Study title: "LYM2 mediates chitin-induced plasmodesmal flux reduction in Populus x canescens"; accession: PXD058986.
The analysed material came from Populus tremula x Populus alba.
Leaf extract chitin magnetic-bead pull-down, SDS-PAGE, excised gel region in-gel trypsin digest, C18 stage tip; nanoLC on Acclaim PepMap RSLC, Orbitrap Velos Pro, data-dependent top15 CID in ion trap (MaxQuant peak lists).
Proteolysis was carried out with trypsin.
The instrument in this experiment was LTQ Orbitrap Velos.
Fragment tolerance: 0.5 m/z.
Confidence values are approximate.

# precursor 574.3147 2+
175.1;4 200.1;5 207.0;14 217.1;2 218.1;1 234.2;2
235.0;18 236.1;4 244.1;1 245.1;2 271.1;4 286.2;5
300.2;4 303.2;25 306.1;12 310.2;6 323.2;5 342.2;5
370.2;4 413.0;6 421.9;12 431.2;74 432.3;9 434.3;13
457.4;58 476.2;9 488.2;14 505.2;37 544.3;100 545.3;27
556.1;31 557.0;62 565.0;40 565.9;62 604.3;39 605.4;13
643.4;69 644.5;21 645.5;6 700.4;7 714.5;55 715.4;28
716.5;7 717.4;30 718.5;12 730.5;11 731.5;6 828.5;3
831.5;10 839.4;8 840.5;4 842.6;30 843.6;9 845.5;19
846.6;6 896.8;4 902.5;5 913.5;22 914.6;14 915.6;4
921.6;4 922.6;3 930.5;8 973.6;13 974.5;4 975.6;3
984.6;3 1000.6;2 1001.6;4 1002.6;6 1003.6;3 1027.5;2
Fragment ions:
* 175.1 = y(1)
* 207.0 = a(2)
* 217.1 = b(2)-H2O
* 235.0 = b(2)
* 286.2 = y(2)-NH3
* 303.2 = y(2)
* 306.1 = b(3)
* 421.9 = y(7)++
* 431.2 = y(3)
* 432.3 = y(3) isotope
* 434.3 = b(4)
* 457.4 = y(8)++
* 488.2 = b(5)-NH3
* 505.2 = b(5)
* 544.3 = y(4)
* 545.3 = y(4) isotope
* 565.0 = precursor-H2O++
* 604.3 = b(6)
* 605.4 = b(6) isotope
* 643.4 = y(5)
* 644.5 = y(5) isotope
* 700.4 = b(7)-NH3
* 714.5 = y(6)
* 715.4 = y(6) isotope
* 717.4 = b(7)
* 718.5 = b(7) isotope
* 828.5 = b(8)-NH3
* 842.6 = y(7)
* 843.6 = y(7) isotope
* 845.5 = b(8)
* 846.6 = b(8) isotope
* 913.5 = y(8)
* 914.6 = y(8) isotope
* 973.6 = b(9)
* 974.5 = b(9) isotope
* 984.6 = y(9)
ID: YAAQAVLQQR
Probability correct: 0.99
Other possibilities: n/a
Mods: none
Chemical formula: C50H82N16O15
Theoretical neutral mass: 1146.6146 Da
Precursor error: +0.3 ppm
Share of listed intensity explained: 73%
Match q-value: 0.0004
Measured neutral mass: 1146.615 Da